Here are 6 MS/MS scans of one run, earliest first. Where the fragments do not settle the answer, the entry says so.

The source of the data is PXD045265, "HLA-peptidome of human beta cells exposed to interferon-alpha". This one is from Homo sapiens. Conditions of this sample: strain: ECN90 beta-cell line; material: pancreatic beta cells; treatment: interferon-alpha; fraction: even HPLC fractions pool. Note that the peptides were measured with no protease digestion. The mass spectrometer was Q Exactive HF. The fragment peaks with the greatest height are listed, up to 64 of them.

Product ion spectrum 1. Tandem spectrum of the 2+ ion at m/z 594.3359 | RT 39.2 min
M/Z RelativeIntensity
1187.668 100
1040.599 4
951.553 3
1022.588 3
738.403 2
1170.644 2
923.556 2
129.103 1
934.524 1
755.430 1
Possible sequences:
#1 RRSINQPVAF: 0.90
Precursor mass error: +0.1 ppm
Bonds covered: 3 of 9
Protein match: SRA stem-loop-interacting RNA-binding protein, mitochondrial (SLIRP, Q9GZT3)
What each peak is:
m/z 755.430: b6
m/z 951.553: b8
m/z 1022.588: b9
m/z 738.403: b6-NH3
m/z 934.524: b8-NH3
m/z 923.556: a8
m/z 1187.668: parent

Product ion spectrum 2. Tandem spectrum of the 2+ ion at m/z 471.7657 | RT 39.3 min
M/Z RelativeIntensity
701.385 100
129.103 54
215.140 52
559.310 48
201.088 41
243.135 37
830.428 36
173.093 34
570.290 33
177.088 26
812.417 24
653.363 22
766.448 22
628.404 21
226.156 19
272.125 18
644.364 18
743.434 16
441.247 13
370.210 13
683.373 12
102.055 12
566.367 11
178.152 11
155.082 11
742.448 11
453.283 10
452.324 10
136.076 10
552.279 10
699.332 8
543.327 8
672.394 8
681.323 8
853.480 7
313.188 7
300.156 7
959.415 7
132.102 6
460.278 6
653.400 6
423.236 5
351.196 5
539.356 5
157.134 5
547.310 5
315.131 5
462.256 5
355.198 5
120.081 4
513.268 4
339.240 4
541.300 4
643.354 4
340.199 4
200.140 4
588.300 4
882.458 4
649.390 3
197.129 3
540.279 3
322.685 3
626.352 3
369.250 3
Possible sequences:
#1 AENPKLISA: 0.95
Precursor mass error: -1.4 ppm
Bonds covered: 6 of 8
Protein match: Putative ATP-dependent RNA helicase DHX57 (DHX57, Q6P158)
What each peak is:
m/z 177.088: y2
m/z 628.404: y6
m/z 742.448: y7
m/z 201.088: b2
m/z 315.131: b3
m/z 540.279: b5
m/z 653.363: b6
m/z 766.448: b7
m/z 853.480: b8
m/z 173.093: a2
m/z 339.240: internal PKL
m/z 340.199: internal NPK
m/z 452.324: internal PKLI
m/z 453.283: internal NPKL
m/z 539.356: internal PKLIS
m/z 102.055: Imm-E

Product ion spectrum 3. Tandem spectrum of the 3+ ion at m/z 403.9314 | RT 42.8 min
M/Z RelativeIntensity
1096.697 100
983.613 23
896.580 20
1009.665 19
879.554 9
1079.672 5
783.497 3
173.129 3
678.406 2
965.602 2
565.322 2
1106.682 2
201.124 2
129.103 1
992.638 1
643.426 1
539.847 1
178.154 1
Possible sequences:
#1 ISLPRGKGIRL: 0.98
Precursor mass error: +0.5 ppm
Bonds covered: 5 of 10
What each peak is:
m/z 643.426: y6
m/z 896.580: y8
m/z 1009.665: y9
m/z 1096.697: y10
m/z 201.124: b2
m/z 539.847: b10++
m/z 879.554: y8-NH3
m/z 992.638: y9-NH3
m/z 1079.672: y10-NH3
m/z 173.129: a2

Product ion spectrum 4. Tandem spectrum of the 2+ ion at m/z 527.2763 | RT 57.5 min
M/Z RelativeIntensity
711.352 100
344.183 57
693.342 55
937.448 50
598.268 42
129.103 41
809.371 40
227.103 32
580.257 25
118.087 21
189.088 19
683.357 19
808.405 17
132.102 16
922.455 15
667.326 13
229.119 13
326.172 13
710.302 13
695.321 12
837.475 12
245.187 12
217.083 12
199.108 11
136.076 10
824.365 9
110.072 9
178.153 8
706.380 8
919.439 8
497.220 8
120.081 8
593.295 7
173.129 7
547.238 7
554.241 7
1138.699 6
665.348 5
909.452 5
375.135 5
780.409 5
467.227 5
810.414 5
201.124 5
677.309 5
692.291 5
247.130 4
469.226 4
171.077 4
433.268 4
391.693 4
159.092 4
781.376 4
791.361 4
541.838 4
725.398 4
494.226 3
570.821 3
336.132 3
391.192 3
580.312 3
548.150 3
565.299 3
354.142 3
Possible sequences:
#1 SEDSKYVLI: 0.90
Precursor mass error: -0.9 ppm
Bonds covered: 5 of 8
Protein match: C-myc promoter-binding protein (DENND4A, Q7Z401)
What each peak is:
m/z 132.102: y1
m/z 245.187: y2
m/z 837.475: y7
m/z 217.083: b2
m/z 547.238: b5
m/z 710.302: b6
m/z 809.371: b7
m/z 922.455: b8
m/z 692.291: b6-H2O
m/z 791.361: b7-H2O
m/z 189.088: a2
m/z 781.376: a7
m/z 136.076: Imm-Y

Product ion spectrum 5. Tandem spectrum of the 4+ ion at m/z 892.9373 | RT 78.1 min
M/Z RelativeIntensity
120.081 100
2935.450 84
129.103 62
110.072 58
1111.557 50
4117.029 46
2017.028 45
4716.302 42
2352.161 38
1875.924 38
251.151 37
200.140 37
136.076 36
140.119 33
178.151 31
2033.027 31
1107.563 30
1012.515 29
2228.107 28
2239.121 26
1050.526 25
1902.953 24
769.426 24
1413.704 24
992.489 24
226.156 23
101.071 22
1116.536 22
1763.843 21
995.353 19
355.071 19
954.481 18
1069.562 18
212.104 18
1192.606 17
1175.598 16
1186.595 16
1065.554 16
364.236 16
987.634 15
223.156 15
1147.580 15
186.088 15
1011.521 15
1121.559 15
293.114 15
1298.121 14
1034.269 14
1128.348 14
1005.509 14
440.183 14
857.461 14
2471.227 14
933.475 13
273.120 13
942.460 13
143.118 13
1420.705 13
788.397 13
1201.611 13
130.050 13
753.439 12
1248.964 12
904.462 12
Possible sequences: no peptide assigned

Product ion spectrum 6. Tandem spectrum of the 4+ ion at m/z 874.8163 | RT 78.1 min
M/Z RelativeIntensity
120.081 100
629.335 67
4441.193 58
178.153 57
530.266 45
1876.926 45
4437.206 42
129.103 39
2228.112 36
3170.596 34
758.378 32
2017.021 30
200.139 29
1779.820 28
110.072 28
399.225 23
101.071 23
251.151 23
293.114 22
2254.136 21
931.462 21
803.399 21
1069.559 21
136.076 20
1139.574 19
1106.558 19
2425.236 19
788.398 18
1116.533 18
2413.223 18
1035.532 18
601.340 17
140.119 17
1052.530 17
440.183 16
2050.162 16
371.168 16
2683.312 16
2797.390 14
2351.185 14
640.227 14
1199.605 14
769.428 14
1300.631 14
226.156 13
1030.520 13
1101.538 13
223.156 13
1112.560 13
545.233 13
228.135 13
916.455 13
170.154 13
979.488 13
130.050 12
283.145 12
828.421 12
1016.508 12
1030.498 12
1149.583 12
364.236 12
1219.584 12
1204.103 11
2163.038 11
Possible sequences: no confident match